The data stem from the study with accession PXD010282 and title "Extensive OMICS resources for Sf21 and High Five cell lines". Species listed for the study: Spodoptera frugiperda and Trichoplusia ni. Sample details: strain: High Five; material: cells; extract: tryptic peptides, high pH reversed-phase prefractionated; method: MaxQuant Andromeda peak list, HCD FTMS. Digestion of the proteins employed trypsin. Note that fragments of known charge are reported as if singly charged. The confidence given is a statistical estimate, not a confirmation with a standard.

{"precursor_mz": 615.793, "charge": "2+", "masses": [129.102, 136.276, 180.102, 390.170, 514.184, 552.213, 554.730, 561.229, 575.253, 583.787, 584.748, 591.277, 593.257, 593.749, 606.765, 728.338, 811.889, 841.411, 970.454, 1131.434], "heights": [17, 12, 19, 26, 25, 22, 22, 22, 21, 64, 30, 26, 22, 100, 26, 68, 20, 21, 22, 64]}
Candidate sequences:
1) LM[+15.9949]ELHGEGGSGK (confidence 0.90)
Modifications: oxidation on M2
Formula: C50H83N15O19S
Monoisotopic mass: 1229.5710 Da
Cleavages seen: 4 of 11
Measured neutral mass: 1229.571 Da
Ions assigned:
129.102,y1-H2O+
390.170,b3+
591.277,y7+
728.338,y8+
841.411,y9+
970.454,y10+